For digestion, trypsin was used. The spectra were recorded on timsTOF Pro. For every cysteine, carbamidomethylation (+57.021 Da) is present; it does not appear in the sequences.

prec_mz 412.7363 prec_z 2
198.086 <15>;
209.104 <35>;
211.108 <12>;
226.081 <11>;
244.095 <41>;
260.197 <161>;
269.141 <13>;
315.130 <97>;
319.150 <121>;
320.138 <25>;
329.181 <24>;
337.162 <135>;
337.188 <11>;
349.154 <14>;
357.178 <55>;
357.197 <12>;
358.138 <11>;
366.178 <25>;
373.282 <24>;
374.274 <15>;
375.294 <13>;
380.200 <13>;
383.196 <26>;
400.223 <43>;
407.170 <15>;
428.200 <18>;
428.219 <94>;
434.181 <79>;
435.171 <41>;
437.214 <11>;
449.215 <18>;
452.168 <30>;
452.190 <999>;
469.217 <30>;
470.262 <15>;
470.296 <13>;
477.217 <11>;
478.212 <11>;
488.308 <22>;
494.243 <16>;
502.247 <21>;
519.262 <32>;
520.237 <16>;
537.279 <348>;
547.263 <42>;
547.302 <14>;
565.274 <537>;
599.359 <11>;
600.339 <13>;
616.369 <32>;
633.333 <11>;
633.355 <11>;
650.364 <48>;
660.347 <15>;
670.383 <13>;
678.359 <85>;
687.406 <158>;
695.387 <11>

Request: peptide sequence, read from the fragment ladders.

The 2+ precursor ion, m/z 412.7363, has neutral mass 823.458 Da.

y series, read from the C-terminus, beginning at water plus a proton (19.018):
y2 260.197: +241.179 = perhaps K + L/I (order unknown)
y3 373.282: +113.085 = L/I
y4 488.308: +115.026 = D
y5 616.369: +128.061 = Q
y6 687.406: +71.037 = A
Last y ion to whole peptide (MH+): 137.06 = H

With a proton (1.007) as the starting point, the b ladder from the N-terminus reads:
b2 209.104: +208.097 = perhaps A + H (order unknown)
b3 337.162: +128.058 = Q
b4 452.190: +115.028 = D
b5 565.274: +113.084 = L/I
b6 678.359: +113.085 = L/I
(MH+ - H2O) less the final b ion: 128.10 = K

This spectrum was matched to HAQDIIK, which has a computed mass of 823.455 Da. The mass differences alone cannot distinguish L from I.

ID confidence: 0.99
Identified fragments:
- y2, 260.197
- y3, 373.282
- y4, 488.308
- y5, 616.369
- y6, 687.406
- b2, 209.104
- b3, 337.162
- b4, 452.190
- b5, 565.274
- b6, 678.359
- y4-H2O, 470.296
- y6-NH3, 670.383
- b3-H2O, 319.150
- b3-NH3, 320.138
- b4-H2O, 434.181
- b5-H2O, 547.263
- b6-H2O, 660.347
- a5, 537.279
- a6, 650.364
- int(QD), 244.095
- int(AQD), 315.130
- int(QDI), 357.178
- int(QDII), 470.262